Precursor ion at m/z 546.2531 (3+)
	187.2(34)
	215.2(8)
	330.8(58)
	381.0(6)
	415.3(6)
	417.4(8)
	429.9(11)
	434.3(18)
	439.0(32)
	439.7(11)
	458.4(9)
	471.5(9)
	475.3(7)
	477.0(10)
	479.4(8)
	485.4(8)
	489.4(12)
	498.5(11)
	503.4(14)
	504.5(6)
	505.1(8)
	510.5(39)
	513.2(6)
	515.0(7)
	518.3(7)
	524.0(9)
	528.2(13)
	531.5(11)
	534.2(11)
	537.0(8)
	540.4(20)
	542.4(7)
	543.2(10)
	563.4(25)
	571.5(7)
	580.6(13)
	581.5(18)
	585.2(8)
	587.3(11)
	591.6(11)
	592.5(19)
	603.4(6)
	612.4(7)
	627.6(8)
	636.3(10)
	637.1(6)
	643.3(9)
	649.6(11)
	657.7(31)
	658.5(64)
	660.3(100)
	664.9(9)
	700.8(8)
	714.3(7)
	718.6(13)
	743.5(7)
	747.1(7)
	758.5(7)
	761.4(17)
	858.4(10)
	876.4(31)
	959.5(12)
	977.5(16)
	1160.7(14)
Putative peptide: GKGMQTGTDTPEMQR
Estimated probability: 99%
Modifications: none
Monoisotopic mass: 1635.7345 Da
Backbone bonds with an ion: 4 of 14
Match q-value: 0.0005
Source protein: Nebulette isoform X1 (NEBL, A0A6J0UBW4)
Residues: 566-580
Species: Pogona vitticeps
Observed mass: 1635.737 Da
Order not shown by the fragments: G1-T6, T8-P11, M13-R15
What each peak is: {"215.2": "a3", "330.8": "b7^2", "429.9": "b9-H2O^2 or y7-H2O^2", "434.3": "y3", "439.0": "y7^2 or b9^2", "489.4": "y8^2 or b10^2", "540.4": "p-H2O^3", "563.4": "y4", "603.4": "b6", "643.3": "y5-NH3 or b7-NH3", "660.3": "y5 or b7", "761.4": "y6 or b8", "858.4": "b9-H2O or y7-H2O", "876.4": "y7 or b9", "959.5": "b10-H2O or y8-H2O", "977.5": "y8 or b10"}

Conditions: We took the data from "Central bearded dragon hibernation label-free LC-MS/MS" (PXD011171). This one is from Pogona vitticeps. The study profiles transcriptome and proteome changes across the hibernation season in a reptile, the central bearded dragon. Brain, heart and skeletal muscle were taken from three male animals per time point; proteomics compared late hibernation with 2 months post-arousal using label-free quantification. The digest was prepared with trypsin. Instrument: Orbitrap Fusion Lumos. The fragment scans are low resolution (about ±0.5 m/z).